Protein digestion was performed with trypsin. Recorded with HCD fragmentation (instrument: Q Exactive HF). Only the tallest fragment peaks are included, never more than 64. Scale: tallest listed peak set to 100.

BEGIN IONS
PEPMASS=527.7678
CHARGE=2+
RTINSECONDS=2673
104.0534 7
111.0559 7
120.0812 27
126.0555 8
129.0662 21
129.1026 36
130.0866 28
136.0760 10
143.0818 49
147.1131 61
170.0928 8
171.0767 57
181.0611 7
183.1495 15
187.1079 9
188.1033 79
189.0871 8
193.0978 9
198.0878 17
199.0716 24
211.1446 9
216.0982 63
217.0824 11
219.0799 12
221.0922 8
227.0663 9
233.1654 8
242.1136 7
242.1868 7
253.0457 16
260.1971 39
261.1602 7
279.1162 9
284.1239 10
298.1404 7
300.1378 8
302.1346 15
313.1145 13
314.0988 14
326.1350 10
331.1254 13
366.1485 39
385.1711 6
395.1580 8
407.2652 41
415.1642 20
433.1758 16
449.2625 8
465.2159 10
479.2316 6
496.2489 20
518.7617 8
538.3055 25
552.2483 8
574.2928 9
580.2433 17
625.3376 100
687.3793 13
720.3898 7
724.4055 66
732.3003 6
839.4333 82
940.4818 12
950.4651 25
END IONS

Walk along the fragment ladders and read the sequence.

The precursor appears at m/z 527.7678 with charge 2+; its neutral mass is 1053.521 Da.

The y-ion series, read from the C-terminus, with a start of 19.018 (water plus a proton):
y1 147.1131: +128.0953 = K
y2 260.1971: +113.0840 = L/I
y3 407.2652: +147.0681 = F
y4 538.3055: +131.0403 = M
y5 625.3376: +87.0321 = S
y6 724.4055: +99.0679 = V
y7 839.4333: +115.0278 = D
y8 940.4818: +101.0485 = T
Gap between the last y ion and the whole peptide (MH+): 114.05 = N

b series from the N-terminal end, starting value H+ (1.007):
b2 216.0982: +215.0909 = perhaps N + T, or Q + S (order unknown)
b3 331.1254: +115.0272 = D

The match is NTDVSMFIK (calculated mass 1053.516 Da). These steps cannot tell L from I.

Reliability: very high
Peaks accounted for: 104.0534 immonium M | 120.0812 immonium F | 129.1026 y1-H2O | 130.0866 y1-NH3 | 147.1131 y1 | 187.1079 internal VS | 188.1033 a2 | 189.0871 internal TD-CO | 198.0878 b2-H2O | 199.0716 b2-NH3 | 216.0982 b2 | 217.0824 internal TD | 219.0799 internal SM | 233.1654 internal FI-CO | 242.1868 y2-H2O | 260.1971 y2 | 261.1602 internal FI | 279.1162 internal MF | 284.1239 internal DVS-H2O | 302.1346 internal DVS | 313.1145 b3-H2O | 314.0988 b3-NH3 | 331.1254 b3 | 366.1485 internal SMF | 407.2652 y3 | 433.1758 internal DVSM | 465.2159 internal VSMF | 479.2316 internal SMFI | 518.7617 parent-H2O++ | 538.3055 y4 | 625.3376 y5 | 724.4055 y6 | 839.4333 y7 | 940.4818 y8